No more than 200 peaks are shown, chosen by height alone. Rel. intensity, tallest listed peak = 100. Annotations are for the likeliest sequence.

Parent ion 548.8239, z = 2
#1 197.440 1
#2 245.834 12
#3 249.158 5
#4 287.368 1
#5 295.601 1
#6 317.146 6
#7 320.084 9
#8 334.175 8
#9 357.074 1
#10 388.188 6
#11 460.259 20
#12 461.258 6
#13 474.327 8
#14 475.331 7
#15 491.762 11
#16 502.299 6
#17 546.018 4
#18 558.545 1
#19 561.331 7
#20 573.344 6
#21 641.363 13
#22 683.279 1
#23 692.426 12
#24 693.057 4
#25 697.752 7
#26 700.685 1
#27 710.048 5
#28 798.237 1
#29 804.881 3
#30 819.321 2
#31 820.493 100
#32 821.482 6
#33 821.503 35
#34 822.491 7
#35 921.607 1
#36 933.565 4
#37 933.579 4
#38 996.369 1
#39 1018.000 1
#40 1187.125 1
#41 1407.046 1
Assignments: y4 at 474.33 | y6 +FA at 692.43 | y8 +GA at 820.49 | y9 +L at 933.58 | b3 +YLG at 334.18 | a2 at 249.16 | y8 M+1 at 821.50
Suggested sequence: YLGAFAIITK
Confidence in the match: very high
Mods: none; Elemental formula: C54H85N11O13; Calculated mass: 1095.6328 Da; Matched intensity: 51%; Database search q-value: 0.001; Precursor neutral mass: 1095.633 Da; Order not fixed by the main ion series: F5-A6, I7-K10

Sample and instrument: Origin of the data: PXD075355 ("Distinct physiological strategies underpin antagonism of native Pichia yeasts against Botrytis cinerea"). Species listed for the study: Pichia kudriavzevii and Pichia kluyveri. Experimental condition: material: cells from culture; treatment: mono-culture. Enzymatic digestion was performed using trypsin. The instrument in this experiment was timsTOF Pro.